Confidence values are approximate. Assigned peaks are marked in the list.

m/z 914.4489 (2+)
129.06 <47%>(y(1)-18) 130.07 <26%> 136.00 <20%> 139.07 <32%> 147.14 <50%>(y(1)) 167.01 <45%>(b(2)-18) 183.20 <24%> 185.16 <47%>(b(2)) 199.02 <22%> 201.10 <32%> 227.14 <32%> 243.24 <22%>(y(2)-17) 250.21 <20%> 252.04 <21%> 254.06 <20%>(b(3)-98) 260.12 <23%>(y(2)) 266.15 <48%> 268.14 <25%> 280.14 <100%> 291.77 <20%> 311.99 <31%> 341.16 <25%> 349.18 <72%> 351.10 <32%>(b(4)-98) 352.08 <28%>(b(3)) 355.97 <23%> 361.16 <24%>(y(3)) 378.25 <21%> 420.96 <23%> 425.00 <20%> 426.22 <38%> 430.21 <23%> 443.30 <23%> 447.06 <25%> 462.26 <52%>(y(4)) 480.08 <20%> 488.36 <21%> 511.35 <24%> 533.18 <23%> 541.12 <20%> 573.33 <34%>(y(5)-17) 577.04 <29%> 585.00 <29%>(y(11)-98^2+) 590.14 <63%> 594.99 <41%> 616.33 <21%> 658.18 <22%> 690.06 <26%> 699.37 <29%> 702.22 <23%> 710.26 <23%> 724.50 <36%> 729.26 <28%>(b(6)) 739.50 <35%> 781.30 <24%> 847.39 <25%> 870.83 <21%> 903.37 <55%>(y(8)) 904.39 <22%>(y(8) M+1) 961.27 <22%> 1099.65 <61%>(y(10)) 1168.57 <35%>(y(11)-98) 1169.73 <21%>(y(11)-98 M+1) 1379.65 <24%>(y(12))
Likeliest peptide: ALS(ph)PLS(ph)PVAIEQTTLK
Certainty: 99%
Lower-ranked matches: none
Formula: C75H132N18O30P2 | Monoisotopic mass: 1826.8832 Da | Share of listed intensity explained: 35% | Protein: Zinc finger protein 521 (Znf521, Q6KAS7) | Protein positions: 603-618 | Protein's organism: Mus musculus | Precursor neutral mass: 1826.883 Da

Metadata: Species of origin: Mus musculus. The sample: material: endothelial cells; extract: phosphopeptide enrichment, TiO2. Instrument for these spectra: Orbitrap Fusion Lumos. Expect fragment mass errors of up to 0.5 m/z.